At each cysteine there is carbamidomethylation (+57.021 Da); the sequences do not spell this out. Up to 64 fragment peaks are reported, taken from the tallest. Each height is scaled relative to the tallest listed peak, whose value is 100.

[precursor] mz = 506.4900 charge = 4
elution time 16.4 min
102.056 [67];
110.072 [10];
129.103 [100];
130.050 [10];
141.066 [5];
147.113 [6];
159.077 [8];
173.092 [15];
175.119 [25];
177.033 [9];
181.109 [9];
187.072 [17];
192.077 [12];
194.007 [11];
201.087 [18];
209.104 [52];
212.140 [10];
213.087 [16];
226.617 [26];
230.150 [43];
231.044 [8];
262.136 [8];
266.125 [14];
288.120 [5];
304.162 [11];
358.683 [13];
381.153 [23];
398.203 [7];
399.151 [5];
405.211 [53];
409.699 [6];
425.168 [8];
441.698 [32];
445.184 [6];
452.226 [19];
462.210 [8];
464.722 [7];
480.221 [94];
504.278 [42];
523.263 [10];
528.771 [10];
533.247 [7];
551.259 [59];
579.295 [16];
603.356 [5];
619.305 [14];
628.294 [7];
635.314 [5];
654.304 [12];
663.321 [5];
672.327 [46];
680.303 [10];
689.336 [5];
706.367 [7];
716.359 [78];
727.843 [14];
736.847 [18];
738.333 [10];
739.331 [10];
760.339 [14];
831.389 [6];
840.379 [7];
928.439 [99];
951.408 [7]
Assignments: 102.056 [Imm-E]; 110.072 [Imm-H]; 159.077 [int EG-CO]; 173.092 [int AE-CO]; 175.119 [y1]; 181.109 [a2]; 187.072 [int EG]; 201.087 [int AE]; 209.104 [b2]; 212.140 [int TK-H2O]; 213.087 [int PD]; 230.150 [int TK]; 266.125 [b3]; 288.120 [int GET]; 304.162 [y2]; 358.683 [y6^2+]; 381.153 [b4]; 405.211 [y3]; 425.168 [int PDPD]; 452.226 [a5]; 462.210 [b5-H2O]; 464.722 [y8^2+]; 480.221 [b5]; 504.278 [y4]; 523.263 [a6]; 528.771 [y9^2+]; 533.247 [b6-H2O]; 551.259 [b6]; 579.295 [y10^2+]; 619.305 [y5]; 654.304 [b13^2+]; 663.321 [y12-H2O^2+]; 672.327 [y12^2+]; 680.303 [b7]; 716.359 [y6]; 727.843 [y13-H2O^2+]; 736.847 [y13^2+]; 760.339 [b15^2+]; 831.389 [y7]; 928.439 [y8]
Peptide call: AHGN[+0.9840]VAEGETKPDPDVTER (99%)
Mods: deamidation on N4
Explained intensity: 76%
Bonds covered: 16 of 18
Source protein: Hemopexin (HPX, P02790)
Protein positions: 31-49
Neutral mass: 2021.931 Da

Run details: Species sampled: Homo sapiens. Method used for fragmentation: HCD.